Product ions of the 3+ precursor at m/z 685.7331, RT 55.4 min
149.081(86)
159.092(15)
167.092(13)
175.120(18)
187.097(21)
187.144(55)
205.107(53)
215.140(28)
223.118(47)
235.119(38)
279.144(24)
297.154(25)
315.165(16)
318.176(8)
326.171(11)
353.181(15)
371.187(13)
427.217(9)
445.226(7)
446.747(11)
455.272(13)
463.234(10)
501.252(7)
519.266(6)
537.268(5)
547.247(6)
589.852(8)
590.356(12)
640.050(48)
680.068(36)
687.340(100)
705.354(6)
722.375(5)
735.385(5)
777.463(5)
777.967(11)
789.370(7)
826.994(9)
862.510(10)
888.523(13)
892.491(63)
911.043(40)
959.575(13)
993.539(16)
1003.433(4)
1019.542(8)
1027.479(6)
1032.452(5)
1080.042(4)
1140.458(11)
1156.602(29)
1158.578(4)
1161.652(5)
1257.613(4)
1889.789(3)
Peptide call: HPPAVYVLPPAREQLVLR
ID confidence: 90%
Modifications: none | Elemental formula: C96H155N27O23 | Precursor mass error: -0.7 ppm | Observed mass: 2054.177 Da | Order not shown by the fragments: Y6-L8, P9-L17
Peak labels: y17(3+) 640.050; y16(2+) 911.043; b2 235.119; parent-NH3(3+) 680.068; y1 175.120; y17(2+) 959.575; y15(2+) 862.510; y14(2+) 826.994; y10(2+) 589.852; y13(2+) 777.463

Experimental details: The specimen is from Plasmodium falciparum 3D7. The study identifies proteins associated with var virulence gene regulatory elements in Plasmodium falciparum by targeting a tagged, catalytically inactive Cas9 to var promoters or introns, cross-linking, and immunoprecipitating chromatin for label-free proteomics. A non-targeted dCas9 strain served as background control, with replicate immunoprecipitations per strain. Formaldehyde cross-linked ring-stage parasites, nuclear chromatin sonicated, anti-HA immunoprecipitation of dCas9-3HA, on-bead trypsin/LysC digestion, C18 StageTip desalting; nanoLC-MS/MS data-dependent label-free on Q Exactive HF-X. Conditions of this sample: strain: 3D7. Peptides were produced with trypsin as the protease. Instrument = Q Exactive HF-X; fragmentation = HCD.